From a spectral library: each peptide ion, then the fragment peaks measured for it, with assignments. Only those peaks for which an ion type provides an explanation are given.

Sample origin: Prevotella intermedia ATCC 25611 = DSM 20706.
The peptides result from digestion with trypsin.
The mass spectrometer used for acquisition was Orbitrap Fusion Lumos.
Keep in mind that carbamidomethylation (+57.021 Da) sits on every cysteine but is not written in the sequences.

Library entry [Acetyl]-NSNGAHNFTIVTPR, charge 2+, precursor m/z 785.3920
- mass: 110.071 i: 0.29 id: imm(H)
- mass: 120.080 i: 0.24 id: imm(F)
- mass: 129.066 i: 0.14 id: a1
- mass: 226.082 i: 0.18 id: b2-H2O
- mass: 244.092 i: 0.14 id: b2
- mass: 255.145 i: 0.24 id: y2-NH3
- mass: 259.105 i: 0.14 id: internal-SNG
- mass: 272.172 i: 0.34 id: y2
- mass: 373.219 i: 0.33 id: y3
- mass: 397.147 i: 0.22 id: b4-H2O
- mass: 415.156 i: 0.22 id: b4
- mass: 472.286 i: 0.20 id: y4
- mass: 486.198 i: 0.13 id: b5
- mass: 578.315 i: 0.19 id: y10++
- mass: 585.372 i: 0.19 id: y5
- mass: 606.828 i: 0.19 id: y11++
- mass: 686.417 i: 0.34 id: y6
- mass: 698.853 i: 0.19 id: y13-NH3++
- mass: 707.364 i: 0.19 id: y13++
- mass: 776.388 i: 0.94 id: precursor-H2O++
- mass: 833.489 i: 0.49 id: y7
- mass: 930.511 i: 0.18 id: y8-NH3
- mass: 947.532 i: 1.00 id: y8
- mass: 1084.588 i: 0.73 id: y9
- mass: 1155.633 i: 0.15 id: y10
- mass: 1212.650 i: 0.32 id: y11
- mass: 1326.696 i: 0.19 id: y12
Estimated probability: 0.90